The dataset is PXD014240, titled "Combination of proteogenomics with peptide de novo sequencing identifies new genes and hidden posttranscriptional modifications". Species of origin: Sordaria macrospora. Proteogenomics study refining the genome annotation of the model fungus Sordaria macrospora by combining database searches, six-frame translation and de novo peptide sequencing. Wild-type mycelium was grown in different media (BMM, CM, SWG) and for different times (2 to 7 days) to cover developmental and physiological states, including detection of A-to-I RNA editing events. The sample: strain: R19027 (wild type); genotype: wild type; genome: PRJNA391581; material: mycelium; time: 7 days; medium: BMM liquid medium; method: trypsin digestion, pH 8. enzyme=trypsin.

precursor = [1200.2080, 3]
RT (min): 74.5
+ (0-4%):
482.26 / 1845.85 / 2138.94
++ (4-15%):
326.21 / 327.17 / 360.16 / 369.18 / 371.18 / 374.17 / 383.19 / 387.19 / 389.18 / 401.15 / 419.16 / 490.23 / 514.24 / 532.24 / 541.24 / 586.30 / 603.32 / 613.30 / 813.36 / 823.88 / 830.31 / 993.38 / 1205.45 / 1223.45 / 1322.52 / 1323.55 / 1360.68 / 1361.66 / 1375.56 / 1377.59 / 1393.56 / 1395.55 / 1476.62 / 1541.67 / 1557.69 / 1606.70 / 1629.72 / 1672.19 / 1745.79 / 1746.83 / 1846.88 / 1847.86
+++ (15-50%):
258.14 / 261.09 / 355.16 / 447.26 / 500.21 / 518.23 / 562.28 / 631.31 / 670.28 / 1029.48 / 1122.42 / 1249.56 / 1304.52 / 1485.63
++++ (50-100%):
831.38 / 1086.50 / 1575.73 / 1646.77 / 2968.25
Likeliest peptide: SAVMELPEQWEC(cam)YETVAPTQYGPTPGDDGKDK
Confidence: highly likely
Modifications: carbamidomethylation on C12
Share of listed intensity explained: 61%
Backbone bonds with an ion: 13 of 31
Precursor neutral mass: 3597.602 Da
Interpreted peaks:
  258.14 b3
  261.09 internal ME
  327.17 internal PTQ
  355.16 internal PEQ
  360.16 internal VME
  374.17 internal MEL
  389.18 b4
  447.26 y4
  490.23 a5
  518.23 b5
  541.24 internal PEQW
  562.28 y5
  603.32 a6
  613.30 b6-18
  631.31 b6
  670.28 internal PEQWE
  823.88 y16(2+)
  830.31 internal PEQWEC(cam)
  831.38 y8
  1029.48 y10
  1086.50 y11
  1249.56 y12
  1575.73 y15
  1646.77 y16
  1846.88 y18